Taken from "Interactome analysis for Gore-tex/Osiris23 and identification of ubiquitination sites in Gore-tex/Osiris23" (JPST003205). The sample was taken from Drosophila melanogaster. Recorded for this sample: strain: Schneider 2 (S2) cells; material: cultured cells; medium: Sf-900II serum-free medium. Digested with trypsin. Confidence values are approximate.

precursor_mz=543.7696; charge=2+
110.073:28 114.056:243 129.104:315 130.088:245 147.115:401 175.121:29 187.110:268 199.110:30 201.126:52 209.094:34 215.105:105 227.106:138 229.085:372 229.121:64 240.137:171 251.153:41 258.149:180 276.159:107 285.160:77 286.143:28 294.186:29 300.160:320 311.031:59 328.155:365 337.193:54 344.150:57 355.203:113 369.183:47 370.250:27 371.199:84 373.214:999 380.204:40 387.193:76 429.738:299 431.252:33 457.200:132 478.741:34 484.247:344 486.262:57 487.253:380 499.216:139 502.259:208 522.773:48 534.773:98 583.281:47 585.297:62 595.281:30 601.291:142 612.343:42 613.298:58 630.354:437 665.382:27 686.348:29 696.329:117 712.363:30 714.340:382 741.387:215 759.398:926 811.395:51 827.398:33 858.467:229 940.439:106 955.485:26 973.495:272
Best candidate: (ac)-ADVEKEPEK (very strong)
Modified residues: acetylation on the N-terminus | Error: +0.5 ppm | Matched intensity: 89% | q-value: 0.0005 | Order taken from the database: none
What each peak is: b1 at 114.06 | y1-H2O at 129.10 | y1-NH3 at 130.09 | y1 at 147.12 | internal DV-CO at 187.11 | internal EP-CO at 199.11 | internal VE-CO at 201.13 | internal EP-H2O at 209.09 | internal DV at 215.11 | internal EP at 227.11 | b2 at 229.09 | internal VE at 229.12 | y2-H2O at 258.15 | y2 at 276.16 | a3 at 300.16 | b3 at 328.16 | internal DVE at 344.15 | y3-H2O at 355.20 | internal EKE-H2O at 369.18 | y6-H2O^2+ at 371.20 | y3 at 373.21 | y6^2+ at 380.20 | internal EKE at 387.19 | y7^2+ at 429.74 | b4 at 457.20 | y8-NH3^2+ at 478.74 | y4-H2O at 484.25 | internal VEKE at 486.26 | y8^2+ at 487.25 | y4 at 502.26 | prec-H2O^2+ at 534.77 | b5 at 585.30 | y5-H2O at 612.34 | y5 at 630.35 | a6 at 686.35 | b6-H2O at 696.33 | b6 at 714.34 | y6-H2O at 741.39 | y6 at 759.40 | b7 at 811.40 | y7 at 858.47 | b8 at 940.44 | y8-H2O at 955.49 | y8 at 973.50